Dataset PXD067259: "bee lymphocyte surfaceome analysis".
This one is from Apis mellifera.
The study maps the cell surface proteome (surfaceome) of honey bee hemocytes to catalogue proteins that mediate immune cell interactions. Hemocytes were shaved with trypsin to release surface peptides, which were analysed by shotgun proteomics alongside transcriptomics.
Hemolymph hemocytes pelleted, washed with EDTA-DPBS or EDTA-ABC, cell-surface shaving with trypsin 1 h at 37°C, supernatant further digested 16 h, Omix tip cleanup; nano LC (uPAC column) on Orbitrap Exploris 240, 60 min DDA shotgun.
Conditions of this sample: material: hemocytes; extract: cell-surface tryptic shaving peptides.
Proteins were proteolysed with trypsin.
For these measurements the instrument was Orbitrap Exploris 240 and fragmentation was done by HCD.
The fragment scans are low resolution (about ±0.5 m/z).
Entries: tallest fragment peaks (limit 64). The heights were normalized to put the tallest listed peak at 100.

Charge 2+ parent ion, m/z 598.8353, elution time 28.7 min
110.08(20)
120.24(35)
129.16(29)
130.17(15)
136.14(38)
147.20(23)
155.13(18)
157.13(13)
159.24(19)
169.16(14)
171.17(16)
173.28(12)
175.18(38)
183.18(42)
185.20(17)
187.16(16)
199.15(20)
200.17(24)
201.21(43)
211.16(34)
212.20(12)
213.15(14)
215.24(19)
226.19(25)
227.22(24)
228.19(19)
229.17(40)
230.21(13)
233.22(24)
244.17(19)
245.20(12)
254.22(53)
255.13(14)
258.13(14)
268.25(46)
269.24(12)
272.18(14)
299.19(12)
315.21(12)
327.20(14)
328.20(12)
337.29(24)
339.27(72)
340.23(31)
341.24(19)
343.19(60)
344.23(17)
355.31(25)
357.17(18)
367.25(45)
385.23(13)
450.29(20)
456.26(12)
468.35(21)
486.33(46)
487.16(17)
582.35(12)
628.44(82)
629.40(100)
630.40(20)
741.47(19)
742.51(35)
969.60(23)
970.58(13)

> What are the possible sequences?
VENLLPLQDR, confident, 99%

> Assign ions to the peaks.
175.18 is y1, 628.44 is y5, 741.47 is y6, 229.17 is b2, 343.19 is b3, 456.26 is b4, 157.13 is y1-H2O, 272.18 is y2-H2O, 211.16 is b2-H2O, 201.21 is a2, 315.21 is a3